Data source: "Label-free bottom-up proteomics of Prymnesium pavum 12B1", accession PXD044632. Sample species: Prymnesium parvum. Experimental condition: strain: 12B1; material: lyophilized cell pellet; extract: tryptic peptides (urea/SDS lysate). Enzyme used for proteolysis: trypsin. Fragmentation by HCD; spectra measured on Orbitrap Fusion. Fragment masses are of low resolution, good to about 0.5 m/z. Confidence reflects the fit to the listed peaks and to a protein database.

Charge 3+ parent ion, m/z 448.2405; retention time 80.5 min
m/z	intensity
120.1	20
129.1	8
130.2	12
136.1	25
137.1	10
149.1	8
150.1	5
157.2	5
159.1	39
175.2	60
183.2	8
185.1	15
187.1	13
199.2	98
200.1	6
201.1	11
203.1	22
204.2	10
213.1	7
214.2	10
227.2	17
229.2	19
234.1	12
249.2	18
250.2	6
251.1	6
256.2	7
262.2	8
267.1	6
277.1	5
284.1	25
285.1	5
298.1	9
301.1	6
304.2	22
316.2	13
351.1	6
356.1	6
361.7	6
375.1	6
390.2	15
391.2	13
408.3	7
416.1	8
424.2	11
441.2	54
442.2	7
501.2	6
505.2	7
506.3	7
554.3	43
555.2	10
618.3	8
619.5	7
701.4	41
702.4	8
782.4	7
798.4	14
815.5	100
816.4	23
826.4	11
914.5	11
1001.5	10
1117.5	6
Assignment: LLDSVNFLHER - high
Modifications: none; Elemental formula: C60H95N17O18; Theoretical neutral mass: 1341.7041 Da; Intensity explained: 55%; From protein: cGMP-dependent protein kinase (AB1Y20_008845, A0AB34IRN6); Taxon: Prymnesium parvum; Order taken from the database: none
Assigned peaks: y1 = 175.2; y2 = 304.2; y3 = 441.2; y4 = 554.3; y5 = 701.4; y5^2 = 351.1; y6 = 815.5; y6^2 = 408.3; y7 = 914.5; y8 = 1001.5; y8^2 = 501.2; b2 = 227.2; y1-18 = 157.2; y3-17 = 424.2; y6-17 = 798.4; a2 = 199.2; immonium F = 120.1; y3 isotope = 442.2; y4 isotope = 555.2; y5 isotope = 702.4; y6 isotope = 816.4